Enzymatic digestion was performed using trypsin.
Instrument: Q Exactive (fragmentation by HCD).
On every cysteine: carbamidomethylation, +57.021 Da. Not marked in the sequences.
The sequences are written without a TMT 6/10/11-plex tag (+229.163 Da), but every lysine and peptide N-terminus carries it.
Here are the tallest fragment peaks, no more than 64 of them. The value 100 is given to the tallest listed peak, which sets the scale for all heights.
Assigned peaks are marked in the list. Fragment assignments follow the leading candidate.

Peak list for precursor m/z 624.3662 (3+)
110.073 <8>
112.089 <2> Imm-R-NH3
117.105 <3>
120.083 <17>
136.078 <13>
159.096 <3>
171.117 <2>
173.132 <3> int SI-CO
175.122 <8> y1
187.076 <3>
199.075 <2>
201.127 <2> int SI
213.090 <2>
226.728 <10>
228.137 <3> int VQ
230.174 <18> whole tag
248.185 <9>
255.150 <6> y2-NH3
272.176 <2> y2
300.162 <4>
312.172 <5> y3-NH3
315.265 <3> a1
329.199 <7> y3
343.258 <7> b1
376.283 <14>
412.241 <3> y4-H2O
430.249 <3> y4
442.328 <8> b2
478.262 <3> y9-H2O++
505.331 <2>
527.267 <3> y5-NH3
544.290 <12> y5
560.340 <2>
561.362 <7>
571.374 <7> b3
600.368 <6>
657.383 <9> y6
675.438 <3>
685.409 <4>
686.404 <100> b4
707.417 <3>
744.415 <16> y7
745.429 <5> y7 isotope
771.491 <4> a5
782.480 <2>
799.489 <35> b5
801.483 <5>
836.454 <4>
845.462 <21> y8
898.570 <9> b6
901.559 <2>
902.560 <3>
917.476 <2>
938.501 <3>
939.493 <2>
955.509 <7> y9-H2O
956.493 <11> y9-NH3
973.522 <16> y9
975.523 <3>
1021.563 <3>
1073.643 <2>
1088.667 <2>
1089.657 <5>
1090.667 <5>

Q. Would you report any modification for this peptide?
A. No reportable modification.

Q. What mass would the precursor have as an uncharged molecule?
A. 1870.077 Da. Working: subtract the proton mass 1.00728 from the m/z, then multiply by 3.

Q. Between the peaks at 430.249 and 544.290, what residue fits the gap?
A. The gap amounts to 114.041; the matching residue is asparagine (N) at residue mass 114.043.

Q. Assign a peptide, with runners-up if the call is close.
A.
- LVEDIVQTSINTGPR - 99%

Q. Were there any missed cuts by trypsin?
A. Zero.

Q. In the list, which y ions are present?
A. y1, y2, y3, y4, y5, y6, y7, y8 and y9.